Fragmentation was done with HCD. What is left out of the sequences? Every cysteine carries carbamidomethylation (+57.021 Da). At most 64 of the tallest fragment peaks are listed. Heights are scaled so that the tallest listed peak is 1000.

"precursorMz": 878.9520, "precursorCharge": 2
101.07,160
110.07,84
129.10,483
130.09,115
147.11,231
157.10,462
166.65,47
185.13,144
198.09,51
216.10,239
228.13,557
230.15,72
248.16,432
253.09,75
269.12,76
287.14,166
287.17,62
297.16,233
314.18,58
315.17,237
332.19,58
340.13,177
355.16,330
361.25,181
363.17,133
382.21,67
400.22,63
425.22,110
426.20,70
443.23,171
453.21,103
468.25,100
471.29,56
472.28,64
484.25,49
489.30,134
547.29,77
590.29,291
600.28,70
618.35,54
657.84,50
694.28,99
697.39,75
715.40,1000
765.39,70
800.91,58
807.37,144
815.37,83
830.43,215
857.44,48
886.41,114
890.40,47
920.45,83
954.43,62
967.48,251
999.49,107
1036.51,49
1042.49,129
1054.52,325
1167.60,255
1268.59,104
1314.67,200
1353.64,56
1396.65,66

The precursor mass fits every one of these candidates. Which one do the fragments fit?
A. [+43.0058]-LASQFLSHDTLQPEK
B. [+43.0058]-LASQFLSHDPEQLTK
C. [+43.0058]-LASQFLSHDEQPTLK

B; [+43.0058]-LASQFLSHDPEQLTK. Matches among the b and y ions: 17 for A, 23 for B and 19 for C.

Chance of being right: 99%
Peaks accounted for: 101.07 is Imm-Q; 110.07 is Imm-H; 129.10 is a1; 130.09 is y1-NH3; 147.11 is y1; 157.10 is b1; 198.09 is internal SQ-H2O; 216.10 is internal SQ; 228.13 is b2; 230.15 is y2-H2O; 248.16 is y2; 253.09 is internal HD; 269.12 is internal ASQ-H2O; 287.14 is internal ASQ; 287.17 is a3; 297.16 is b3-H2O; 315.17 is b3; 340.13 is internal SHD; 355.16 is internal PEQ; 361.25 is y3; 363.17 is internal SQF; 425.22 is b4-H2O; 426.20 is b4-NH3; 443.23 is b4; 453.21 is internal LSHD; 468.25 is internal PEQL; 471.29 is y4-H2O; 472.28 is y4-NH3; 484.25 is y8²⁺; 489.30 is y4; 590.29 is b5; 618.35 is y5; 657.84 is y11²⁺; 697.39 is y6-H2O; 715.40 is y6; 765.39 is y13²⁺; 800.91 is y14²⁺; 830.43 is y7; 967.48 is y8; 1036.51 is y9-H2O; 1042.49 is b9; 1054.52 is y9; 1167.60 is y10; 1268.59 is b11; 1314.67 is y11; 1396.65 is b12